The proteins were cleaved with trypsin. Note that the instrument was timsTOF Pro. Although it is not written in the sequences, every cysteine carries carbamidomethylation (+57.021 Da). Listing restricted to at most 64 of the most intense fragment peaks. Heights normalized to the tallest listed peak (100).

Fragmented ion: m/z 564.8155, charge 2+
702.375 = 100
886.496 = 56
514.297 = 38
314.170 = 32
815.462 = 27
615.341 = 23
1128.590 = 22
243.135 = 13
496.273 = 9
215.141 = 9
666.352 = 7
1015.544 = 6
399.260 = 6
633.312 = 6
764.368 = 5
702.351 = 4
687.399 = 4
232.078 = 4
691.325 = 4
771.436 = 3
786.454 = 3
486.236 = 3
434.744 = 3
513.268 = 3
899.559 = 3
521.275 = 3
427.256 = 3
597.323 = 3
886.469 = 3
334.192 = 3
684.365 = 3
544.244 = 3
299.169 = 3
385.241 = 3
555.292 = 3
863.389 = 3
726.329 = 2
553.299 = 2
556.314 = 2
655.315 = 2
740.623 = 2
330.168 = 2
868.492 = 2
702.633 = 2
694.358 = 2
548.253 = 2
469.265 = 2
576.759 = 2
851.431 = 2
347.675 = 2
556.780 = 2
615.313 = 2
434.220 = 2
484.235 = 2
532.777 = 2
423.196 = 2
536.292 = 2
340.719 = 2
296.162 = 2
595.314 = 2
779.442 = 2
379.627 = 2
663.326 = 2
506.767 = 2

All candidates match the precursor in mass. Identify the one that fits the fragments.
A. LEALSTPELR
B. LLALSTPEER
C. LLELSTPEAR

Answer: A

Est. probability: 0.99
Annotation: 702.375 [y6] | 815.462 [y7] | 886.496 [y8] | 1015.544 [y9] | 243.135 [b2] | 314.170 [b3] | 427.256 [b4] | 514.297 [b5] | 615.341 [b6] | 299.169 [y5-H2O²⁺] | 684.365 [y6-H2O] | 868.492 [y8-H2O] | 434.744 [y8-H2O²⁺] | 296.162 [b3-H2O] | 496.273 [b5-H2O] | 597.323 [b6-H2O] | 215.141 [a2] | 399.260 [a4] | 556.314 [parent-NH3²⁺]